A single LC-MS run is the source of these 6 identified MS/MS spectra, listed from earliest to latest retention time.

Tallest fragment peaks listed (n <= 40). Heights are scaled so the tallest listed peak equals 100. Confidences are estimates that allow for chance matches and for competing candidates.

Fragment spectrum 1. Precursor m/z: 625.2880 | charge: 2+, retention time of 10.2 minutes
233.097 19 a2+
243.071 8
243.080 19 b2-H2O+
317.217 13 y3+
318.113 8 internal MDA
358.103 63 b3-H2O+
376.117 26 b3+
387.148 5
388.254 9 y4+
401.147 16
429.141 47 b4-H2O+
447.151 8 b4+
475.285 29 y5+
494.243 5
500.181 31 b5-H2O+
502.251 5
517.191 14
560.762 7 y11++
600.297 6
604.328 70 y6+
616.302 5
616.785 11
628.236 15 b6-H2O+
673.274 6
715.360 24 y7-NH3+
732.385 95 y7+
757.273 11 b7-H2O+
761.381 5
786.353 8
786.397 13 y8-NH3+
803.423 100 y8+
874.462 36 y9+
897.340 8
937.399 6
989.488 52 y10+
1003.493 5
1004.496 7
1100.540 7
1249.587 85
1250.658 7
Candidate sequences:
1. EMDAAQESALGK (99%)
PTMs: none
Calculated mass: 1248.5656 Da
Precursor mass error: -3.3 ppm
Matched intensity: 76%
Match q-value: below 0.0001

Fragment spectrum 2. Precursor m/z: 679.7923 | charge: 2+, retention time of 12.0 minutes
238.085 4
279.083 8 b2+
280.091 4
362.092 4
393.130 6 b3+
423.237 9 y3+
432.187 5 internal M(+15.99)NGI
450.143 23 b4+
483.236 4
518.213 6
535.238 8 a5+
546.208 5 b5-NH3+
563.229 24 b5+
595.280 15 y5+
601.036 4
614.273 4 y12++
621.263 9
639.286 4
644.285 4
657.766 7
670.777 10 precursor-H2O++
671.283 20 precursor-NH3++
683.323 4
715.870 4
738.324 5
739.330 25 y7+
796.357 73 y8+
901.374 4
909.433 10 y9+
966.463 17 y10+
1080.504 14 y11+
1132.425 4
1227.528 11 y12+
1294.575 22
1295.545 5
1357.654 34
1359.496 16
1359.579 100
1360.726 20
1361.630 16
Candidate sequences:
1. MM(+15.99)NGIGGSGDFTR (95%)
PTMs: oxidation on M2
Calculated mass: 1357.5755 Da
Precursor mass error: -4.0 ppm
Matched intensity: 50%
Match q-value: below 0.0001

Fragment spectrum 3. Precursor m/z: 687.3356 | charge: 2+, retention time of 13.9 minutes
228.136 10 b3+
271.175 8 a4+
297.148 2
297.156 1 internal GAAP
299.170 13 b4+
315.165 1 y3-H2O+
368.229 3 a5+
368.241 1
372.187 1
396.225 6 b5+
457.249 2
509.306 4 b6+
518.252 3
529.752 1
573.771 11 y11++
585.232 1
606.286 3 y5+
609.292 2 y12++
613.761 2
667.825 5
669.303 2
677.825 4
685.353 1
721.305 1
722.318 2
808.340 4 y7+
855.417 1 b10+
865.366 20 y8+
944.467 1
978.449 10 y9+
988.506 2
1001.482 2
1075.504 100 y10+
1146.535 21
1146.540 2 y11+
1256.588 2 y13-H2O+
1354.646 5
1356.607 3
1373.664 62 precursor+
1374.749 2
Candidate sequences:
1. VGAAPIGSDSWEGK (99%)
PTMs: none
Calculated mass: 1372.6623 Da
Precursor mass error: -4.1 ppm
Matched intensity: 80%
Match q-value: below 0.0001

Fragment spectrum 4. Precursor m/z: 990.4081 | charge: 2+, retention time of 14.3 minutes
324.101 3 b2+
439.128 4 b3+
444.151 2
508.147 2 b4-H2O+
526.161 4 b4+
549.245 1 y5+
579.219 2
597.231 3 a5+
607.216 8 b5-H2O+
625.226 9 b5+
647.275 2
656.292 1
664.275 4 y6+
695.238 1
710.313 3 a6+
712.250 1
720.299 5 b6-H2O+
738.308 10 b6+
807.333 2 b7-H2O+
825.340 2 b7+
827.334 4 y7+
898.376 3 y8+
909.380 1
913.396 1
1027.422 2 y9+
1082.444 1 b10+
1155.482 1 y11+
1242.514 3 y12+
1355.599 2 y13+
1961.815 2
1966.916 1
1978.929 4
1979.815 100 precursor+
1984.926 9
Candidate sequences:
1. YC(+57.02)DSVISGAEAYDDEASK (99%)
PTMs: carbamidomethylation on C2
Calculated mass: 1978.8102 Da
Precursor mass error: -4.3 ppm
Matched intensity: 87%
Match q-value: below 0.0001

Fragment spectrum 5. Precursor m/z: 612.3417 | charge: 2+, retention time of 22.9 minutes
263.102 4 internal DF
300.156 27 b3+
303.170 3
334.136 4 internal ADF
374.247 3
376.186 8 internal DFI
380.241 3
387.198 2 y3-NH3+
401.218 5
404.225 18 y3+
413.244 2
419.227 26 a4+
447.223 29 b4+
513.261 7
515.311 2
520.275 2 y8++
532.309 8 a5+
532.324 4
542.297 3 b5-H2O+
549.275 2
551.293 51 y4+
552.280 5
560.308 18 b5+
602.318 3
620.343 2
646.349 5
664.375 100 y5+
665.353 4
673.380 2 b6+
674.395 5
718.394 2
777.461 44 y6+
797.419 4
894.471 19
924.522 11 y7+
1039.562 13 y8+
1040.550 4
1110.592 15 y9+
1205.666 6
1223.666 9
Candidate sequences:
1. LADFILFTQR (99%)
PTMs: none
Calculated mass: 1222.6710 Da
Precursor mass error: -1.8 ppm
Matched intensity: 80%
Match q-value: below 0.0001

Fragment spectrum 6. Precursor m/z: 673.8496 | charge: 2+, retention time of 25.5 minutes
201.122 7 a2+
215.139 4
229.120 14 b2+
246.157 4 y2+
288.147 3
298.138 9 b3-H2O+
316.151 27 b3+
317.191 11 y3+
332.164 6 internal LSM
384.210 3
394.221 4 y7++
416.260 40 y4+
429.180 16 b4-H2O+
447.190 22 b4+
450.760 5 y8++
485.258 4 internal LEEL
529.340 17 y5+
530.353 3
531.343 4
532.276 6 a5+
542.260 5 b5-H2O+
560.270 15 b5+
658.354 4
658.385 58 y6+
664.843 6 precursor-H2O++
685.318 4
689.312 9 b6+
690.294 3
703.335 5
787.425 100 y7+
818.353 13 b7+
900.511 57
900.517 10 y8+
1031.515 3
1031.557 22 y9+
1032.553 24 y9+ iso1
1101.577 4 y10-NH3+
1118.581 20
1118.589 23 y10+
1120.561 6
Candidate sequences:
1. DLSMLEELVAAR (99%)
PTMs: none
Calculated mass: 1345.6912 Da
Precursor mass error: -4.8 ppm
Matched intensity: 80%
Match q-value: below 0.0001

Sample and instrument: This one is from Akkermansia muciniphila ATCC BAA-835. The sample: strain: ATCC BAA-835; treatment: monoculture; medium: BHI base medium; material: cell pellet; time: 24 h. Protease used: trypsin. Recorded on timsTOF Pro.